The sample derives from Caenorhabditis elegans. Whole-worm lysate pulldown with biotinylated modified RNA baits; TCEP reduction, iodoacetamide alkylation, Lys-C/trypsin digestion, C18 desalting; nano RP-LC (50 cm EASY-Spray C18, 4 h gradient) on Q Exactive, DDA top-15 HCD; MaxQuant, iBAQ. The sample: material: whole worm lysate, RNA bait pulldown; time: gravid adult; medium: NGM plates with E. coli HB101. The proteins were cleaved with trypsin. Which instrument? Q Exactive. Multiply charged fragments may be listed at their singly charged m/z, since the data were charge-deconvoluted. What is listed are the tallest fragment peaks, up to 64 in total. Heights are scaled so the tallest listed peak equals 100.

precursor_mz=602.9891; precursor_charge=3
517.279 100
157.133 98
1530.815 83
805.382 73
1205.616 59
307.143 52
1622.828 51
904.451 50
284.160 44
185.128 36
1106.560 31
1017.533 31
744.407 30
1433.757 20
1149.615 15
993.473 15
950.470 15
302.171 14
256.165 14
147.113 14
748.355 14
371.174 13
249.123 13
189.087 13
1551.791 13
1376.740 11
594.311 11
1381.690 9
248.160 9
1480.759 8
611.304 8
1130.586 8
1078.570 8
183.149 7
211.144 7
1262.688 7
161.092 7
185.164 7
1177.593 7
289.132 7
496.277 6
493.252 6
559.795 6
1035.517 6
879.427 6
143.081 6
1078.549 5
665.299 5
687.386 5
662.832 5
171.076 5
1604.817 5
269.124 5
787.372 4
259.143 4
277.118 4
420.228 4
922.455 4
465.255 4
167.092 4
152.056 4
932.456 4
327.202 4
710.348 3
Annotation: int AA (143.08), y1 (147.11), a2 (157.13), int IP-CO (183.15), b2 (185.13), int IP (211.14), b3 (256.17), y4++ (259.14), y2-H2O (289.13), y2 (307.14), b4 (327.20), int PIC[+57.0215] (371.17), y3 (420.23), y4 (517.28), y12++ (662.83), y6 (687.39), y7 (744.41), b10-H2O (932.46), b10 (950.47), y11 (1130.59), b13 (1177.59), y13 (1381.69), y14 (1480.76), y15 (1551.79), y16-H2O (1604.82), y16 (1622.83)
Candidate: AIAAVGH[+57.0215]GDTIGGIPIC[+57.0215]K (prob. 70%)
Observed mass: 1805.945 Da